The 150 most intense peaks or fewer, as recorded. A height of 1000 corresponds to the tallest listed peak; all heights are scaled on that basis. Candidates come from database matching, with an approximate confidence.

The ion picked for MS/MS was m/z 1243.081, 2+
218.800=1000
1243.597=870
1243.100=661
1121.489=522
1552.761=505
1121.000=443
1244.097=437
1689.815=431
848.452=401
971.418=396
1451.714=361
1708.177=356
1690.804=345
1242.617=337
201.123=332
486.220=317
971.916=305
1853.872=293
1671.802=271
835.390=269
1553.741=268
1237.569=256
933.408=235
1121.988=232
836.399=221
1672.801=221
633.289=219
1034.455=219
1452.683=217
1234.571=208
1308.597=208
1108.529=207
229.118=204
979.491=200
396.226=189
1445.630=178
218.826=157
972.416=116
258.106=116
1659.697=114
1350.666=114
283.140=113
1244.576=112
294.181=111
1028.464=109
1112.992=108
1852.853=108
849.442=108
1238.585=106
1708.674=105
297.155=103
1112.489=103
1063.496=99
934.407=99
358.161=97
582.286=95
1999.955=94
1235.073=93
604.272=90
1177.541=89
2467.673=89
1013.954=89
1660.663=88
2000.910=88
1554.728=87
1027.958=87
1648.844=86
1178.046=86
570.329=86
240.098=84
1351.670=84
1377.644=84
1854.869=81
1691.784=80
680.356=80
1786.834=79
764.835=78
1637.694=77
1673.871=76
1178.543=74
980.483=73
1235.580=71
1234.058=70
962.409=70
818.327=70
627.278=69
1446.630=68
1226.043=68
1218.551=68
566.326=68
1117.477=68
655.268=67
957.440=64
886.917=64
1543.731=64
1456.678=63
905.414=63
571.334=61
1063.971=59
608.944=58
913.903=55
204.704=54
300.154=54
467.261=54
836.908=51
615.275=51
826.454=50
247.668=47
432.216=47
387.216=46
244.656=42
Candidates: not identified
Neutral mass: 2484.147 Da

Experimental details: The biological material was derived from Drosophila melanogaster. Experimental condition: material: flight muscle. The peptides come from proteins digested with trypsin. Data were collected with HCD fragmentation on Q Exactive HF.